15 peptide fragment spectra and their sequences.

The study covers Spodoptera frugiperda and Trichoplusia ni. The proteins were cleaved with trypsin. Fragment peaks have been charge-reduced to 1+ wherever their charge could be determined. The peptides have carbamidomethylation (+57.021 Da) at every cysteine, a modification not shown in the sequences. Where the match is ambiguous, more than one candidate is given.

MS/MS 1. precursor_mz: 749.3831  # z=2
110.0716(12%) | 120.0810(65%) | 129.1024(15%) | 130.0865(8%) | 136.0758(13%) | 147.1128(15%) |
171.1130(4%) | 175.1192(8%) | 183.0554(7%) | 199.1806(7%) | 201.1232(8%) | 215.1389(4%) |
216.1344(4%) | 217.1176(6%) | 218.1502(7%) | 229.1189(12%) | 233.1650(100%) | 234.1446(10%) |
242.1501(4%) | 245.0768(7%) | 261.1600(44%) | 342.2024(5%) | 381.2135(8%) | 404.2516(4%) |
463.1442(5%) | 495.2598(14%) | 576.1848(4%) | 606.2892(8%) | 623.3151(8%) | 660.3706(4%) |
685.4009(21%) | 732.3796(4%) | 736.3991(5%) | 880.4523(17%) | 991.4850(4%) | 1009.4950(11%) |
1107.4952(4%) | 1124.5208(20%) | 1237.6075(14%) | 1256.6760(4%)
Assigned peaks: y1 +K = 147.1128, y2 +A = 218.1502, y3 +Y = 381.2135, y4 +N = 495.2598, y5 +Q = 623.3151, y6 +L = 736.3991, y8 +GS = 880.4523, y9 +E = 1009.4950, y10 +D = 1124.5208, y11 +I = 1237.6075, b2 +FI = 261.1600, y1-H2O = 129.1024, y1-NH3 = 130.0865, y2-NH3 = 201.1232, y5-NH3 = 606.2892, y9-H2O = 991.4850, y10-NH3 = 1107.4952, a2 = 233.1650, internal ID = 229.1189, internal LQ = 242.1501, internal DE = 245.0768, internal IID = 342.2024, F immonium = 120.0810, Y immonium = 136.0758
Candidates, best first:
1) FIIDEGSLQNYAK	0.99
Theoretical neutral mass: 1496.7511 Da
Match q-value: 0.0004

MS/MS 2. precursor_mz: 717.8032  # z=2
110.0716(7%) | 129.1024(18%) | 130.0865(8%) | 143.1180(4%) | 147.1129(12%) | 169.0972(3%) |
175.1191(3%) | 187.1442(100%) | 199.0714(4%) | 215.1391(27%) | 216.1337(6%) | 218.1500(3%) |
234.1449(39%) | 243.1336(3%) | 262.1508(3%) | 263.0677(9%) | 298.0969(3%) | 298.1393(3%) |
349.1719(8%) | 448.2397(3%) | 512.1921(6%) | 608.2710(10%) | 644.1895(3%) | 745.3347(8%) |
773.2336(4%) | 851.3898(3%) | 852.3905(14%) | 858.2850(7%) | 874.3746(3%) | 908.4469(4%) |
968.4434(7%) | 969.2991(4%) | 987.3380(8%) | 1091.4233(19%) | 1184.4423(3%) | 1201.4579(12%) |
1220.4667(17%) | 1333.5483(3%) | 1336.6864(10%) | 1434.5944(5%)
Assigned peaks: y1 +K = 147.1129, y2 +S = 234.1449, y3 +D = 349.1719, y4 +V = 448.2397, y5 +C = 608.2710, y6 +H = 745.3347, y7 +E = 874.3746, y9 +GC = 1091.4233, y10 +E = 1220.4667, y11 +L = 1333.5483, b2 +TL = 215.1391, b10 = 1201.4579, y1-H2O = 129.1024, y1-NH3 = 130.0865, y2-H2O = 216.1337, a2 = 187.1442, p = 1434.5944, internal LE = 243.1336, internal HC = 298.0969, internal HCVD = 512.1921, H immonium = 110.0716
Candidates, best first:
1) TLEGCEHCVDSK	0.99
Theoretical neutral mass: 1433.5915 Da
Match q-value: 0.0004

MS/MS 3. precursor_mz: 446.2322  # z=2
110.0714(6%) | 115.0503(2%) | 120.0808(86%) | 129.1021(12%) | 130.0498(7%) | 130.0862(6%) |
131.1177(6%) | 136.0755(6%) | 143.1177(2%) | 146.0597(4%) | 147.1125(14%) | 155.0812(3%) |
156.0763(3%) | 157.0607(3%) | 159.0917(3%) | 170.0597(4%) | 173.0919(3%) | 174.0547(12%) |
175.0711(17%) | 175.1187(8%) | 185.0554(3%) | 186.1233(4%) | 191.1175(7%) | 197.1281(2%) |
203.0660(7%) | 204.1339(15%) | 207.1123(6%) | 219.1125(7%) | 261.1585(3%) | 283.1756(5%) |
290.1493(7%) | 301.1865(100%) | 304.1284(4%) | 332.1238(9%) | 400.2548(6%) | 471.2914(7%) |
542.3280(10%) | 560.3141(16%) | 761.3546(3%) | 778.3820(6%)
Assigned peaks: y1 +K = 147.1125, y2 +G = 204.1339, y3 +P = 301.1865, y4 +V = 400.2548, y5 +A = 471.2914, y6 +A = 542.3280, b2 +DS = 203.0660, y1-H2O = 129.1021, y1-NH3 = 130.0862, y2-H2O = 186.1233, y3-H2O = 283.1756, b2-H2O = 185.0554, b3-H2O = 332.1238, a2 = 175.0711, internal PG = 155.0812, internal FA-CO = 191.1175, internal VP = 197.1281, internal FA = 219.1125, internal FAA = 290.1493, F immonium = 120.0808
Candidates, best first:
1) DSFAAVPGK	0.99
Theoretical neutral mass: 890.4498 Da
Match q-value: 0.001

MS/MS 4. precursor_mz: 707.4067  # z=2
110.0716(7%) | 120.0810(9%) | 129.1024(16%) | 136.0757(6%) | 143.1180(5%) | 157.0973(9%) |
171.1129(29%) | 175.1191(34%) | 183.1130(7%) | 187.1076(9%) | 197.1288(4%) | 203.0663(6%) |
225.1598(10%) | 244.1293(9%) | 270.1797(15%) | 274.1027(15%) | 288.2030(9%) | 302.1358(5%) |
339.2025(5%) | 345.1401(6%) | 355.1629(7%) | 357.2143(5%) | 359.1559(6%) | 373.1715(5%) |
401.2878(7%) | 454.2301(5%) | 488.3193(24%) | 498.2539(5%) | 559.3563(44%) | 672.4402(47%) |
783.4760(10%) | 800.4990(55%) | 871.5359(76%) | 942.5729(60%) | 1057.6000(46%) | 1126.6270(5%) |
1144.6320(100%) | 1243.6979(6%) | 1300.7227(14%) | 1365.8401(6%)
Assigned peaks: y1 +R = 175.1191, y2 +L = 288.2030, y3 +L = 401.2878, y4 +S = 488.3193, y5 +A = 559.3563, y6 +L = 672.4402, y7 +Q = 800.4990, y8 +A = 871.5359, y9 +A = 942.5729, y10 +D = 1057.6000, y11 +S = 1144.6320, y12 +V = 1243.6979, y13 +G = 1300.7227, b2 +LG = 171.1129, b3 +V = 270.1797, b4 +S = 357.2143, y7-NH3 = 783.4760, b4-H2O = 339.2025, b5-H2O = 454.2301, a2 = 143.1180, internal GV-CO = 129.1024, internal GV = 157.0973, internal VS = 187.1076, internal SD = 203.0663, internal GVS = 244.1293, internal SDA = 274.1027, internal VSD = 302.1358, internal SDAA = 345.1401, internal GVSD = 359.1559, internal VSDA = 373.1715
Candidates, best first:
1) LGVSDAAQLASLLR	0.99
Theoretical neutral mass: 1412.7987 Da
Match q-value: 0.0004

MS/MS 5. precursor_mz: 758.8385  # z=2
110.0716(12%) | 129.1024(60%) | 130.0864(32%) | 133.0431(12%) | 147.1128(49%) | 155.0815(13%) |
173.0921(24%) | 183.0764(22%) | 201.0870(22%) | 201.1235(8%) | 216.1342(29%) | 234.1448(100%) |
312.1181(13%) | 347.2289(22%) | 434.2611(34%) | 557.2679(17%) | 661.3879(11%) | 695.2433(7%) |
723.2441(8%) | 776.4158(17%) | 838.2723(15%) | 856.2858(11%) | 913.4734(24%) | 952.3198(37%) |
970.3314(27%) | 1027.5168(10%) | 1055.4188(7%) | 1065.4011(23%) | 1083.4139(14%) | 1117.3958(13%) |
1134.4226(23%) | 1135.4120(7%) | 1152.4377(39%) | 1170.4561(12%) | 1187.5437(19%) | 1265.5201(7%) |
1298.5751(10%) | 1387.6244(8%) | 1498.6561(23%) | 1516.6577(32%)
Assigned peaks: y1 +K = 147.1128, y2 +S = 234.1448, y3 +L = 347.2289, y4 +S = 434.2611, y6 +NI = 661.3879, y7 +D = 776.4158, y8 +H = 913.4734, y9 +N = 1027.5168, y10 +C = 1187.5437, y12 +AE = 1387.6244, b2 +EA = 201.0870, b7 = 856.2858, b8 +N = 970.3314, b9 +I = 1083.4139, b10 +S = 1170.4561, y1-H2O = 129.1024, y1-NH3 = 130.0864, y2-H2O = 216.1342, y11-H2O = 1298.5751, b2-H2O = 183.0764, b3-H2O = 312.1181, b7-H2O = 838.2723, b8-H2O = 952.3198, b9-H2O = 1065.4011, b10-H2O = 1152.4377, b11-H2O = 1265.5201, a2 = 173.0921, a9 = 1055.4188, internal IS = 201.1235, H immonium = 110.0716, C(cam) immonium = 133.0431
Candidates, best first:
1) EAECNHDNISLSK	0.99
Theoretical neutral mass: 1515.6624 Da
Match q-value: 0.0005

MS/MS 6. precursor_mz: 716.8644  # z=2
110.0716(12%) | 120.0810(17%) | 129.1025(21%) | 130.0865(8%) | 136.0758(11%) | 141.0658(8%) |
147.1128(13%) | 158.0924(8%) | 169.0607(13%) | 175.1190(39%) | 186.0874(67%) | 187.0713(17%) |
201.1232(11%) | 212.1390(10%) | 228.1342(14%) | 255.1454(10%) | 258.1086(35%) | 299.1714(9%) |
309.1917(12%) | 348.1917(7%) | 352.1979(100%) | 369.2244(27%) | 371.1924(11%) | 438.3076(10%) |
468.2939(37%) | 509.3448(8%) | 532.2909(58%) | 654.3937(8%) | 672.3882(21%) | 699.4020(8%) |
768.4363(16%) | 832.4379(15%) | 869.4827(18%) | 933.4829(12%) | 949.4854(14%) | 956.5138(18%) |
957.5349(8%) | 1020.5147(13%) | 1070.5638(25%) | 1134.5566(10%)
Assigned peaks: y1 +R = 175.1190, y4 +PM[Oxidation]L = 532.2909, y7 +NSV = 832.4379, y8 +T = 933.4829, y9 +S = 1020.5147, y10 +N = 1134.5566, b2 +AN = 186.0874, b3 +L = 299.1714, y4-CH4SO = 468.2939, y6-CH4SO = 654.3937, y7-CH4SO = 768.4363, y8-CH4SO = 869.4827, y9-CH4SO = 956.5138, y10-CH4SO = 1070.5638, b2-NH3 = 169.0607, a2 = 158.0924
Candidates, best first:
1) ANLNSTNSVPM[Oxidation]LR	0.99
Theoretical neutral mass: 1431.7140 Da
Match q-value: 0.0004

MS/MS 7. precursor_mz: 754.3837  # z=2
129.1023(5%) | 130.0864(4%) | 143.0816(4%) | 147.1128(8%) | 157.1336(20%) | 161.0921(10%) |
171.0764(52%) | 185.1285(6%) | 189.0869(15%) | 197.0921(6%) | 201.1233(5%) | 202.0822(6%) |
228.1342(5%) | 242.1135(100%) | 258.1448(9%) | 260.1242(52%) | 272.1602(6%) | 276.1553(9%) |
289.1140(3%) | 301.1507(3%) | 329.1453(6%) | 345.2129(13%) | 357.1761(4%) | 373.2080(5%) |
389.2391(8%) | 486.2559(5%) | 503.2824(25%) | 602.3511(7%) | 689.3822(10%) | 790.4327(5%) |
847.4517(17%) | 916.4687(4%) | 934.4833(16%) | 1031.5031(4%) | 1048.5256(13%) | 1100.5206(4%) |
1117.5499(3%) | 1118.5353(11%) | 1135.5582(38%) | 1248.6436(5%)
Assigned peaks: y1 +K = 147.1128, y2 +E = 276.1553, y3 +L = 389.2391, y4 +N = 503.2824, y5 +V = 602.3511, y6 +S = 689.3822, y7 +T = 790.4327, y8 +G = 847.4517, y9 +S = 934.4833, y10 +N = 1048.5256, y11 +S = 1135.5582, y12 +I = 1248.6436, b2 +ST = 189.0869, b3 +A = 260.1242, b4 +I = 373.2080, y1-H2O = 129.1023, y1-NH3 = 130.0864, y2-H2O = 258.1448, y4-NH3 = 486.2559, y9-H2O = 916.4687, y10-NH3 = 1031.5031, y11-H2O = 1117.5499, y11-NH3 = 1118.5353, b2-H2O = 171.0764, b3-H2O = 242.1135, a2 = 161.0921, a4 = 345.2129, internal AI-CO = 157.1336, internal AI = 185.1285, internal IS = 201.1233, internal SN = 202.0822, internal NL = 228.1342, internal AIS = 272.1602, internal SNS = 289.1140, internal SVN = 301.1507, internal NLE = 357.1761
Candidates, best first:
1) STAISNSGTSVNLEK	0.99
Theoretical neutral mass: 1506.7526 Da
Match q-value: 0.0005

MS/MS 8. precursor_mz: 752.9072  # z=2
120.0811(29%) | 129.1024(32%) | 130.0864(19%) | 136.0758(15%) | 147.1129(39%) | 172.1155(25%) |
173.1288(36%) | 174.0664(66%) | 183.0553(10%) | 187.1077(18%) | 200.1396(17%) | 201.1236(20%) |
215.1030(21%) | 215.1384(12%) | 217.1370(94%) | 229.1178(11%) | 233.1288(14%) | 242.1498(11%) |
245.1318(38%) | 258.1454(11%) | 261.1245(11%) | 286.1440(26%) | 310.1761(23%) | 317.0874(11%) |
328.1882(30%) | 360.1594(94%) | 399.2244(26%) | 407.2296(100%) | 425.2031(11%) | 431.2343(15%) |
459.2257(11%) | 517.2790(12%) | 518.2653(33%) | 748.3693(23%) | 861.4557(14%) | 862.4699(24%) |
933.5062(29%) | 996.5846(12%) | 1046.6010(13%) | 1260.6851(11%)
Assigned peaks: y1 +K = 147.1129, y2 +Y = 310.1761, y3 +P = 407.2296, y7 = 862.4699, y8 +A = 933.5062, y11 +DVL = 1260.6851, b2 +ML = 245.1318, b3 +D = 360.1594, b4 +V = 459.2257, y1-H2O = 129.1024, y1-NH3 = 130.0864, y4-H2O = 517.2790, y4-NH3 = 518.2653, a2 = 217.1370, a4 = 431.2343, internal DV-CO = 187.1077, internal LD-CO = 201.1236, internal DV = 215.1030, internal LD = 229.1178, internal PY-CO = 233.1288, internal LQ = 242.1498, internal PY = 261.1245, internal LDV = 328.1882, internal DVLA = 399.2244, Y immonium = 136.0758
Candidates, best first:
1) MLDVLADVLQPYK	0.99
Theoretical neutral mass: 1503.8007 Da
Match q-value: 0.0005

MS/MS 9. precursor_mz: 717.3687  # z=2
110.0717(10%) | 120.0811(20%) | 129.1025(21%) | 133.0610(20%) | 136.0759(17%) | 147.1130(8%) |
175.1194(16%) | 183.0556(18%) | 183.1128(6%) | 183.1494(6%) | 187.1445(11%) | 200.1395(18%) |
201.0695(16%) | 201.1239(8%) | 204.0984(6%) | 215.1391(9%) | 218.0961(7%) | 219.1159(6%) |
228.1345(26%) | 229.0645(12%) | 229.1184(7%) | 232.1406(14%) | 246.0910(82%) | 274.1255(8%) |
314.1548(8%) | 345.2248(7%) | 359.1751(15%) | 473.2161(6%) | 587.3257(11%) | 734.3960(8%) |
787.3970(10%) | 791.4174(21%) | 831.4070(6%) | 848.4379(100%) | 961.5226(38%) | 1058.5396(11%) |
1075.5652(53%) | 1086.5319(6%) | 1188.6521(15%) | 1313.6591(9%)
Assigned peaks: y1 +R = 175.1194, y2 +G = 232.1406, y3 +L = 345.2248, y5 +NQ = 587.3257, y6 +F = 734.3960, y7 +G = 791.4174, y8 +G = 848.4379, y9 +L = 961.5226, y10 +N = 1075.5652, y11 +I = 1188.6521, b2 +MN = 246.0910, b3 +I = 359.1751, b4 +N = 473.2161, y8-NH3 = 831.4070, y10-NH3 = 1058.5396, b2-NH3 = 229.0645, a2 = 218.0961, internal NI-CO = 200.1395, internal NI = 228.1345, F immonium = 120.0811
Candidates, best first:
1) MNINLGGFNQLGR	0.99
Theoretical neutral mass: 1432.7245 Da
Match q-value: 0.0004

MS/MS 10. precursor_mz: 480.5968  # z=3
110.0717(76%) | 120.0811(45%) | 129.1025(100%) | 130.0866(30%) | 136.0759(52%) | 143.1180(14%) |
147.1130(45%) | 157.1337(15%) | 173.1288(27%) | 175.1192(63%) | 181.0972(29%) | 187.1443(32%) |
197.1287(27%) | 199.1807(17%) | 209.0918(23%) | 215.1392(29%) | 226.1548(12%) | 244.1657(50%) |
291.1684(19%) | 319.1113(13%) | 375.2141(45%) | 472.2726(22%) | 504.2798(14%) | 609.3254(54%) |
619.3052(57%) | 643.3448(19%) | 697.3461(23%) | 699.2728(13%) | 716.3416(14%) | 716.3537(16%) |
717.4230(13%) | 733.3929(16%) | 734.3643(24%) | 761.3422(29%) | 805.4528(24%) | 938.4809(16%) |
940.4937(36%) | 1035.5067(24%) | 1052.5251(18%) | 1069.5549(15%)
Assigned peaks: y1 +K = 147.1130, b3 +RAF = 375.2141, b4 +P = 472.2726, b5 +H = 609.3254, b8 +LTD = 938.4809, b9 +N = 1052.5251, y1-H2O = 129.1025, y1-NH3 = 130.0866, b7-H2O = 805.4528, b9-NH3 = 1035.5067, H immonium = 110.0717, F immonium = 120.0811
Candidates, best first:
1) RAFPHLTDNQIK	0.99
Theoretical neutral mass: 1438.7681 Da
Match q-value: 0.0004

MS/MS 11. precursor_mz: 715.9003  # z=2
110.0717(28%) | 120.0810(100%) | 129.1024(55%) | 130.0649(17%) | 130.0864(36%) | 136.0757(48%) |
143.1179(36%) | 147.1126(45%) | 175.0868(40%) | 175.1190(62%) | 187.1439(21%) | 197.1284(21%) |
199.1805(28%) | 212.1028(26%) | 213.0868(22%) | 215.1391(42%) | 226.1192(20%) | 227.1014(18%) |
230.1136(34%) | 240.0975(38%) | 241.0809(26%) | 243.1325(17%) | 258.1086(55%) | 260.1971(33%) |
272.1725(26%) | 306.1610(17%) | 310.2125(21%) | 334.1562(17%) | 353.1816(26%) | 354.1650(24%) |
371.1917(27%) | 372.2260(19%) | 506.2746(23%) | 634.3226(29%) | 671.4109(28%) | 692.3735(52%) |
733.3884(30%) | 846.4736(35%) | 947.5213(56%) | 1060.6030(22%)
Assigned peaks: y1 +K = 147.1126, y2 +L = 260.1971, y5 +NME = 634.3226, y6 +V = 733.3884, y7 +L = 846.4736, y8 +T = 947.5213, y9 +L = 1060.6030, b2 +QE = 258.1086, b3 +L = 371.1917, y1-H2O = 129.1024, y1-NH3 = 130.0864, b2-H2O = 240.0975, b2-NH3 = 241.0809, b3-H2O = 353.1816, b3-NH3 = 354.1650, a2 = 230.1136
Candidates, best first:
1) QELLTLVNMELK	0.99
Theoretical neutral mass: 1429.7851 Da
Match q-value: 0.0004

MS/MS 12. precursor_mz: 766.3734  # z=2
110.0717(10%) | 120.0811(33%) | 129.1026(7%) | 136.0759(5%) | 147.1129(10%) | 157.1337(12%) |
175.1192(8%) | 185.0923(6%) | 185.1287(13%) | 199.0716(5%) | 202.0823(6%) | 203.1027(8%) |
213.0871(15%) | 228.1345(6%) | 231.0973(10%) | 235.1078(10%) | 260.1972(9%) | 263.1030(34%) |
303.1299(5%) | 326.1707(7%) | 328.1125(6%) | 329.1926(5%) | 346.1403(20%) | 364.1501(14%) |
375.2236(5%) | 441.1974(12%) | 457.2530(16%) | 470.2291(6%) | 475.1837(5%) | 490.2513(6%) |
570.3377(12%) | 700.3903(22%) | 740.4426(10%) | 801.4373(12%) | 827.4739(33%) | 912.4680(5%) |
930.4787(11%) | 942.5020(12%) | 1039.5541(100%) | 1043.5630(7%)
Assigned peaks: y1 +R = 175.1192, y3 +GP = 329.1926, y5 +GA = 457.2530, y6 +L = 570.3377, y8 +GL = 740.4426, y9 +S = 827.4739, y10 +D = 942.5020, y11 +P = 1039.5541, b2 +FD = 263.1030, b3 +T = 364.1501, b3-H2O = 346.1403, b4-H2O = 475.1837, a2 = 235.1078, internal PD-CO = 185.0923, internal TE-CO = 203.1027, internal PD = 213.0871, internal TE = 231.0973, F immonium = 120.0811
Candidates, best first:
1) FDTEPDSGLLGAGPR	0.99
Theoretical neutral mass: 1530.7314 Da
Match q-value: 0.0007

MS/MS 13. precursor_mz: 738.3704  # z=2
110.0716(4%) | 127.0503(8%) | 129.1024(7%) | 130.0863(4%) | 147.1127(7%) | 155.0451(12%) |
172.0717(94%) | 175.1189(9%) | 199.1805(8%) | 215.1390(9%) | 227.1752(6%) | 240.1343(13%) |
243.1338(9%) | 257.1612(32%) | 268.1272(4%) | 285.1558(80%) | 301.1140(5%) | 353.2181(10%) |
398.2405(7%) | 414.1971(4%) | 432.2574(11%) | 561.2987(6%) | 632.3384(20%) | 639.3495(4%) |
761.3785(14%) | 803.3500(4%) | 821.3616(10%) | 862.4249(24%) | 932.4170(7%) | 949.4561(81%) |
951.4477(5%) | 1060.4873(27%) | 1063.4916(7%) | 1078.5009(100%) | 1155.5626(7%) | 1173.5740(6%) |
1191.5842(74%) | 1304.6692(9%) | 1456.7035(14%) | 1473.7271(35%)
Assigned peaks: y1 +K = 147.1127, y3 +RE = 432.2574, y4 +E = 561.2987, y5 +A = 632.3384, y6 +E = 761.3785, y7 +T = 862.4249, y8 +S = 949.4561, y9 +E = 1078.5009, y10 +L = 1191.5842, y11 +I = 1304.6692, b2 +GN = 172.0717, b3 +I = 285.1558, b4 +L = 398.2405, y1-H2O = 129.1024, y1-NH3 = 130.0863, y9-H2O = 1060.4873, y10-H2O = 1173.5740, b2-NH3 = 155.0451, b3-NH3 = 268.1272, a3 = 257.1612, internal IL-CO = 199.1805, internal LE-CO = 215.1390, internal IL = 227.1752, internal LE = 243.1338
Candidates, best first:
1) GNILESTEAEREK	0.99
Theoretical neutral mass: 1474.7264 Da
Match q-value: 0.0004

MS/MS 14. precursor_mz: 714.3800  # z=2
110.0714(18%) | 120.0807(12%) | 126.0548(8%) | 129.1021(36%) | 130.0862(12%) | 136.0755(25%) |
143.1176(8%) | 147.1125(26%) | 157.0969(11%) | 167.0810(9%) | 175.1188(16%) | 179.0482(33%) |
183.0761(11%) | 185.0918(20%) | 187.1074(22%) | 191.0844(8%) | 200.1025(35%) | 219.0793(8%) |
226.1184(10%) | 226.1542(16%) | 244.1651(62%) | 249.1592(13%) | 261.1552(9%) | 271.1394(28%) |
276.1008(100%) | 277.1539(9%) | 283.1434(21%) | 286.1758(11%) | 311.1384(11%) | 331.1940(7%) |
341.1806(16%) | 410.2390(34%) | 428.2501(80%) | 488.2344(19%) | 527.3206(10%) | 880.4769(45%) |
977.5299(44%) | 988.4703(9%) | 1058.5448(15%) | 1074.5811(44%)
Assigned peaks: y1 +K = 147.1125, y9 = 1058.5448, b2 +AQ = 200.1025, b3 +A = 271.1394, y1-H2O = 129.1021, y1-NH3 = 130.0862, b2-NH3 = 183.0761
Candidates, best first:
1) AQAVAELQNEVQK	0.90
Theoretical neutral mass: 1426.7416 Da
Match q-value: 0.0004

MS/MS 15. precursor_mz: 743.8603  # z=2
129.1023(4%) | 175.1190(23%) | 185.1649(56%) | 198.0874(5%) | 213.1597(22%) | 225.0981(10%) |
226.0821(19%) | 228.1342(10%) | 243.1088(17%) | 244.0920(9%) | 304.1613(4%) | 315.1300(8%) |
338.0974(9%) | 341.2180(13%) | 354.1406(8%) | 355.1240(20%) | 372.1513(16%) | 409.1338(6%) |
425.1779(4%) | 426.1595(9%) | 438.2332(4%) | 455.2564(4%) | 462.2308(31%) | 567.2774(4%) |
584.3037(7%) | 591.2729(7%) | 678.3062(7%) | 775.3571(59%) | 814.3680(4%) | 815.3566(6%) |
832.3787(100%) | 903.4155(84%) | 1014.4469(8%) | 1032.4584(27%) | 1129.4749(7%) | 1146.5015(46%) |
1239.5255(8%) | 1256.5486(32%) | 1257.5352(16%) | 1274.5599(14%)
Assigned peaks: y1 +R = 175.1190, y2 +E = 304.1613, y4 +GT = 462.2308, y5 +E = 591.2729, y6 +S = 678.3062, y7 +P = 775.3571, y8 +G = 832.3787, y9 +A = 903.4155, y10 +E = 1032.4584, y11 +N = 1146.5015, y12 +Q = 1274.5599, b2 +LV = 213.1597, b3 +Q = 341.2180, b4 +N = 455.2564, b5 +E = 584.3037, y8-H2O = 814.3680, y8-NH3 = 815.3566, y10-H2O = 1014.4469, y11-NH3 = 1129.4749, y12-H2O = 1256.5486, y12-NH3 = 1257.5352, b4-NH3 = 438.2332, b5-NH3 = 567.2774, a2 = 185.1649, internal NE-H2O = 226.0821, internal VQ = 228.1342, internal QN = 243.1088, internal NE = 244.0920, internal NEA = 315.1300, internal QNE-H2O = 354.1406, internal QNE = 372.1513
Candidates, best first:
1) LVQNEAGPSEGTER	0.99
Theoretical neutral mass: 1485.7059 Da
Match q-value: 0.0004